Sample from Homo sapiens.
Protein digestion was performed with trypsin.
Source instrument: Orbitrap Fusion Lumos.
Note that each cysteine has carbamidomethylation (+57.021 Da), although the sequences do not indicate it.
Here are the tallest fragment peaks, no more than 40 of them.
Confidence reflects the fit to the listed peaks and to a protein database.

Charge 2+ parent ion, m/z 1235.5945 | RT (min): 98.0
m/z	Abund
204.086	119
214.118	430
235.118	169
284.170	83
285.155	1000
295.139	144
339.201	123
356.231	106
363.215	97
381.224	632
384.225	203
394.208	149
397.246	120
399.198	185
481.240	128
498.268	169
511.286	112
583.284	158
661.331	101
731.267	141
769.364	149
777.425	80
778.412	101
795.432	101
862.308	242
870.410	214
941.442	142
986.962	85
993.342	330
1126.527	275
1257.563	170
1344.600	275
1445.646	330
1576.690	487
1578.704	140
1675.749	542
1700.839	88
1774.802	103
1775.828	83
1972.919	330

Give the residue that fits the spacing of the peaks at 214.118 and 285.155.
Subtraction gives 71.037, which matches the residue mass of alanine (A) (71.037).

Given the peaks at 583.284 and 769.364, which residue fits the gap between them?
Observed 186.080, residue mass 186.079, matched to tryptophan (W).

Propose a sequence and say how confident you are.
{"VNAVNPTVVMTSMGQATWSDPHK": "99%"}

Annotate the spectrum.
mz,ion
214.12,b2+
235.12,internal PH
284.17,y2+
285.16,b3+
356.23,a4+
363.22,y3-H2O+
381.22,y3+
384.23,b4+
397.25,internal PTVV
399.20,internal NAVN
481.24,b5-NH3+
498.27,b5+
583.28,y5+
769.36,y6+
777.43,b8-H2O+
778.41,b8-NH3+
795.43,b8+
870.41,y7+
941.44,y8+
986.96,y18++
1126.53,y10+
1257.56,y11+
1344.60,y12+
1445.65,y13+
1576.69,y14+
1675.75,y15+
1774.80,y16+
1972.92,y18+

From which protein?
L-xylulose reductase (DCXR, Q7Z4W1), residues 174 to 196.

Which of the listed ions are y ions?
y2, y3, y5, y6, y7, y8, y10, y11, y12, y13, y14, y15, y16 and y18.